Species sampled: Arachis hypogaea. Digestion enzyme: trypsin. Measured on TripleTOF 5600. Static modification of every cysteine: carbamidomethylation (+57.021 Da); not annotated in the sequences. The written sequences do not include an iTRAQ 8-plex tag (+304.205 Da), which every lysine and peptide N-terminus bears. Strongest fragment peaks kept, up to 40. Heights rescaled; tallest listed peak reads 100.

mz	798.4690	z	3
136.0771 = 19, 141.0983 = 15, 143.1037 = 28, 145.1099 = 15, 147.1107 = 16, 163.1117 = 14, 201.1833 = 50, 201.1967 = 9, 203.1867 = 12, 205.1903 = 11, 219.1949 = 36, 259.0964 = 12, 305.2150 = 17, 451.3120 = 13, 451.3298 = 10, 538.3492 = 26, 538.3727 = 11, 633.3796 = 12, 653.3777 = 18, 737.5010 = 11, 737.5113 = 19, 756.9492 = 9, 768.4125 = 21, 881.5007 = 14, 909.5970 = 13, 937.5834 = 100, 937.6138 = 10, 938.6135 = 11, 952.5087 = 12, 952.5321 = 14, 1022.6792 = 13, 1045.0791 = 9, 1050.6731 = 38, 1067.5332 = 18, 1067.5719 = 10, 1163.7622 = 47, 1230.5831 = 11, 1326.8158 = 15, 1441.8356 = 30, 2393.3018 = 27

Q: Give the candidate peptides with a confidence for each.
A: KAEILYN(+0.98)AIDDSK (98%)

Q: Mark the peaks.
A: {"451.3120": "y1", "538.3492": "y2", "653.3777": "y3", "768.4125": "y4", "881.5007": "y5", "952.5321": "y6", "1067.5332": "y7", "737.5113": "b1", "937.5834": "b3", "1050.6731": "b4", "1163.7622": "b5", "1326.8158": "b6", "1441.8356": "b7", "756.9492": "b8 2+", "909.5970": "a3", "1022.6792": "a4", "136.0771": "imm(Y)"}